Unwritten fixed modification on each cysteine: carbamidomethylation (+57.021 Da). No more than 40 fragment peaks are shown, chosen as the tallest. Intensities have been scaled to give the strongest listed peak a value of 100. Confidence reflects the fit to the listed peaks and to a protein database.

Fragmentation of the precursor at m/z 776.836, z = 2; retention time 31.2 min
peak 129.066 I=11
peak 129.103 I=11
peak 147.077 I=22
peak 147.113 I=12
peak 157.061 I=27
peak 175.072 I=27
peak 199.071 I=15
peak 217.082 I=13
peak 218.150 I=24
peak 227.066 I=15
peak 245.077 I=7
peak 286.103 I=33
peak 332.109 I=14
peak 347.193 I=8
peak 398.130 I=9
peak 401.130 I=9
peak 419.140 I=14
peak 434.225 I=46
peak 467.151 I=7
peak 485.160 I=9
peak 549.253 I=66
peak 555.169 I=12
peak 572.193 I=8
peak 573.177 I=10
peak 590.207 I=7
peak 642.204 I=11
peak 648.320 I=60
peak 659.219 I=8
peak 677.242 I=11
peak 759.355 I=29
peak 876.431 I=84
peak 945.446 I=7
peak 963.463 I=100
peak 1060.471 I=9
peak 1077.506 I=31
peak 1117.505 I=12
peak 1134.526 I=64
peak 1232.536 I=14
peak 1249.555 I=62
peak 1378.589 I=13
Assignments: 147.113 -> y1 +K, 218.150 -> y2 +A, 347.193 -> y3 +E, 434.225 -> y4 +S, 549.253 -> y5 +D, 648.320 -> y6 +V, 876.431 -> y8 +VE, 963.463 -> y9 +S, 1077.506 -> y10 +N, 1134.526 -> y11 +G, 1249.555 -> y12 +D, 1378.589 -> y13 +E, 175.072 -> b2 +SS, 419.140 -> b4 +ED, 590.207 -> b6 +GN, 677.242 -> b7 +S, 129.103 -> y1-H2O, 759.355 -> y7-H2O, 945.446 -> y9-H2O, 1060.471 -> y10-NH3, 1117.505 -> y11-NH3, 1232.536 -> y12-NH3, 157.061 -> b2-H2O, 286.103 -> b3-H2O, 401.130 -> b4-H2O, 572.193 -> b6-H2O, 573.177 -> b6-NH3, 147.077 -> a2, 199.071 -> SE-H2O internal, 217.082 -> SE internal, 227.066 -> ED-H2O internal, 245.077 -> ED internal, 332.109 -> SED internal
Best match: SSEDGNSVEVDSEAK (prob. 0.99)
Mods: none | Chemical formula: C60H97N17O31 | Calculated monoisotopic mass: 1551.6536 Da | Explained intensity: 93% | Backbone bonds with an ion: 12 of 14 | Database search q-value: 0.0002 | Protein match: Proline--tRNA ligase (proS, D8DWB5) | Position in protein: 102-116 | Measured neutral mass: 1551.657 Da

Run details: The origin of the sample is Segatella baroniae B14. Sample conditions: strain: B14; material: cells; medium: M2-B. For digestion, trypsin was used. Fragmentation: HCD; instrument: Q Exactive HF.